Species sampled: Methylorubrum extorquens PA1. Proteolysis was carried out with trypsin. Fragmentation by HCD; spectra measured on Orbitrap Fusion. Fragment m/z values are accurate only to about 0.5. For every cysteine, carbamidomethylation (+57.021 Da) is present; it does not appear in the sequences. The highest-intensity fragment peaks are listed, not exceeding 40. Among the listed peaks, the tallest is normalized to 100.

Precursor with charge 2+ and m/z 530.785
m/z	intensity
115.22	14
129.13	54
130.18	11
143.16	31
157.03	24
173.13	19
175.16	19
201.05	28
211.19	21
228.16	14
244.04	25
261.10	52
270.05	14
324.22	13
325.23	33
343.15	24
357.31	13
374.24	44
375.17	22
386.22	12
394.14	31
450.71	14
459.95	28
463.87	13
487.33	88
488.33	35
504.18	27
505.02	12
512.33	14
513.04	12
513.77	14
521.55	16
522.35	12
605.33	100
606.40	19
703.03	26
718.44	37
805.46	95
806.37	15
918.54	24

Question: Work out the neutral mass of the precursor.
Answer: In daltons, 1059.555, from (m/z − 1.00728) × 2.

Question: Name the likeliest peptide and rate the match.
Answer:
* AALSLTEAER | 99%

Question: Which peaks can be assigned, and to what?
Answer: a2 = 115.22, b2 = 143.16, y1 = 175.16, a3 = 228.16, b4-H2O = 325.23, b4 = 343.15, y3-H2O = 357.31, y8 2+ = 459.95, y4 = 504.18, y4 iso1 = 505.02, y5 = 605.33, y5 iso1 = 606.40, y6 = 718.44, y7 = 805.46, y7 iso1 = 806.37, y8 = 918.54

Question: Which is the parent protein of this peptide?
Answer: Glutamate--tRNA ligase 2 (gltX2, A9W982), residues 125 to 134.

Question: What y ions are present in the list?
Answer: y1, y4, y5, y6, y7 and y8.

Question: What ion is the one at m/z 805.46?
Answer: m/z: 805.46 | Ion: y7 | Description: the last 7 residues (SLTEAER), charge 1+